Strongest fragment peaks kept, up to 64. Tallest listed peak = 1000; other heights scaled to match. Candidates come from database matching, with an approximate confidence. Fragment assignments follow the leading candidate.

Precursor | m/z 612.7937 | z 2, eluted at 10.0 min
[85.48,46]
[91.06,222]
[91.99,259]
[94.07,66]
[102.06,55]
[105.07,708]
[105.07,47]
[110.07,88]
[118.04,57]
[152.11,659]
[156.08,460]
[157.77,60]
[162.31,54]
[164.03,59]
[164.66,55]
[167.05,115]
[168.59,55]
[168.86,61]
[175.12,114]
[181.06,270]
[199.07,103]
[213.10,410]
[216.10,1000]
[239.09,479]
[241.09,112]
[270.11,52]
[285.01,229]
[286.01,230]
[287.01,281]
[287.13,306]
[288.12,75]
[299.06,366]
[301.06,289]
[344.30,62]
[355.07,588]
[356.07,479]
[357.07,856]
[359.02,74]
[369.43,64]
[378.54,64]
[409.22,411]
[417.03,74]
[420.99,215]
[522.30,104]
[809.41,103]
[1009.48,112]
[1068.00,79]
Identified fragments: 216.10: b2 | 156.08: y1 | 409.22: y3 | 213.10: y2 | 287.13: b3 | 1009.48: y9 | 522.30: y4 | 199.07: b2-NH3 | 809.41: y7 | 110.07: immonium H | 288.12: internal ETG | 102.06: immonium E | 270.11: b3-NH3
Ranking: {"SQAETGEIK(+68.03)GH": 0.90}
Modified residues: crotonylation on K9
Chemical formula: C51H81N15O20
Calculated monoisotopic mass: 1223.5782 Da
Share of listed intensity explained: 31%
Bond coverage: 7 of 10
Observed mass: 1223.573 Da

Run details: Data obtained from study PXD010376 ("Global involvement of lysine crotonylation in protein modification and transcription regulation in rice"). The sample under study is from Oryza sativa. Digestion was done with trypsin. The mass spectrometer used was Q Exactive, with HCD as the fragmentation method.